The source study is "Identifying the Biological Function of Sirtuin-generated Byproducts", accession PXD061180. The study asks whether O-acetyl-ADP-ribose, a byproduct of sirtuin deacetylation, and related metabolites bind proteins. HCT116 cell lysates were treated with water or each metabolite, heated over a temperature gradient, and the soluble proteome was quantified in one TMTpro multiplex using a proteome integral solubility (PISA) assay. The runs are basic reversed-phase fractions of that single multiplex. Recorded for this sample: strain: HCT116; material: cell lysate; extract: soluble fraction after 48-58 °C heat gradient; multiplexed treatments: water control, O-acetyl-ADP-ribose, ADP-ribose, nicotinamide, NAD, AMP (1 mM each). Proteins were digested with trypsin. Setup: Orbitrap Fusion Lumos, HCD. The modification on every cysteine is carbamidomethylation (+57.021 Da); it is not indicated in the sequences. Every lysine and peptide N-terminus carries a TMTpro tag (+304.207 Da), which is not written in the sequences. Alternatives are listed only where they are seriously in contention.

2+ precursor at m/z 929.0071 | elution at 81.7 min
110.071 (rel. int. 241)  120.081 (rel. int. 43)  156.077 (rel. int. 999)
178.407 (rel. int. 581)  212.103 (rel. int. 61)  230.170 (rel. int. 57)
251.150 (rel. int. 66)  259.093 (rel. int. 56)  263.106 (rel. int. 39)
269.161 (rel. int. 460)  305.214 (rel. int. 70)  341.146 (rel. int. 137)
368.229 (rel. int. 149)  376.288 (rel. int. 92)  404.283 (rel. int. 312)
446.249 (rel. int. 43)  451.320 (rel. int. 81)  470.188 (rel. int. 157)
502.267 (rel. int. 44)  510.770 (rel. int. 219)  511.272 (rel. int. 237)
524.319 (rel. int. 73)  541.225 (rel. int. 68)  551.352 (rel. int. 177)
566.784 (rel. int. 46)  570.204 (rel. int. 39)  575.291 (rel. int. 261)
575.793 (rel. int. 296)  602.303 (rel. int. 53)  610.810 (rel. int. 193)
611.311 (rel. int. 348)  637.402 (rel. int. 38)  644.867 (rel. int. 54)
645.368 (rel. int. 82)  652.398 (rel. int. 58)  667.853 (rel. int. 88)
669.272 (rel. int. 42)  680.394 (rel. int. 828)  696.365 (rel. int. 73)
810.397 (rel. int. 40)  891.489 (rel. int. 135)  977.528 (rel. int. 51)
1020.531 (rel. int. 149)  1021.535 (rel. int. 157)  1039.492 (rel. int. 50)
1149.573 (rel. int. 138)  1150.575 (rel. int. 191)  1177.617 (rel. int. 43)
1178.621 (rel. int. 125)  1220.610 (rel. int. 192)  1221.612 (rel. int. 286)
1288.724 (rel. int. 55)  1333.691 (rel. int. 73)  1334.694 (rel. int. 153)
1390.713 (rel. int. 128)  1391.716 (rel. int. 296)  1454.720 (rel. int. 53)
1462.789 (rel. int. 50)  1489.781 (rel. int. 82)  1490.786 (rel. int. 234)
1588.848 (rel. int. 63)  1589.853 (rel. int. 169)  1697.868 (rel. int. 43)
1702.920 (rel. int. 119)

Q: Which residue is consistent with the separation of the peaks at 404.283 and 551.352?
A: Measured gap 147.069 versus residue mass 147.068: a match to phenylalanine (F).

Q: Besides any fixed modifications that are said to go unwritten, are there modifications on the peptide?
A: No, there is none to report.

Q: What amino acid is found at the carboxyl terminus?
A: It is histidine (H).

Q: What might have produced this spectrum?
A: VFEPNEEALGVVLH (confidence 99%)

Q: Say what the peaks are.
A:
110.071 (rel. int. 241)[immonium H]  120.081 (rel. int. 43)[immonium F]  156.077 (rel. int. 999)[y1]
178.407 (rel. int. 581)[?]  212.103 (rel. int. 61)[internal-PN]  230.170 (rel. int. 57)[?]
251.150 (rel. int. 66)[y2-H2O]  259.093 (rel. int. 56)[internal-EE]  263.106 (rel. int. 39)[?]
269.161 (rel. int. 460)[y2]  305.214 (rel. int. 70)[tag ion]  341.146 (rel. int. 137)[internal-EPN]
368.229 (rel. int. 149)[y3]  376.288 (rel. int. 92)[a1]  404.283 (rel. int. 312)[b1]
446.249 (rel. int. 43)[?]  451.320 (rel. int. 81)[?]  470.188 (rel. int. 157)[internal-EPNE]
502.267 (rel. int. 44)[?]  510.770 (rel. int. 219)[?]  511.272 (rel. int. 237)[?]
524.319 (rel. int. 73)[y5]  541.225 (rel. int. 68)[internal-PNEEA]  551.352 (rel. int. 177)[b2]
566.784 (rel. int. 46)[?]  570.204 (rel. int. 39)[?]  575.291 (rel. int. 261)[?]
575.793 (rel. int. 296)[?]  602.303 (rel. int. 53)[?]  610.810 (rel. int. 193)[?]
611.311 (rel. int. 348)[?]  637.402 (rel. int. 38)[y6]  644.867 (rel. int. 54)[?]
645.368 (rel. int. 82)[?]  652.398 (rel. int. 58)[a3]  667.853 (rel. int. 88)[?]
669.272 (rel. int. 42)[?]  680.394 (rel. int. 828)[b3]  696.365 (rel. int. 73)[?]
810.397 (rel. int. 40)[?]  891.489 (rel. int. 135)[b5]  977.528 (rel. int. 51)[?]
1020.531 (rel. int. 149)[b6]  1021.535 (rel. int. 157)[b6 iso1]  1039.492 (rel. int. 50)[?]
1149.573 (rel. int. 138)[b7]  1150.575 (rel. int. 191)[b7 iso1]  1177.617 (rel. int. 43)[y11]
1178.621 (rel. int. 125)[?]  1220.610 (rel. int. 192)[b8]  1221.612 (rel. int. 286)[b8 iso1]
1288.724 (rel. int. 55)[?]  1333.691 (rel. int. 73)[b9]  1334.694 (rel. int. 153)[?]
1390.713 (rel. int. 128)[b10]  1391.716 (rel. int. 296)[?]  1454.720 (rel. int. 53)[?]
1462.789 (rel. int. 50)[?]  1489.781 (rel. int. 82)[b11]  1490.786 (rel. int. 234)[?]
1588.848 (rel. int. 63)[b12]  1589.853 (rel. int. 169)[?]  1697.868 (rel. int. 43)[?]
1702.920 (rel. int. 119)[?]

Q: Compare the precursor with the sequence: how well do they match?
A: The mass error is -0.4 ppm, as the calculated m/z is 929.0075.

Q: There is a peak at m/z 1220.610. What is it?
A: The m/z 1220.610 peak is b8, meaning the first 8 residues (VFEPNEEA), charge 1+.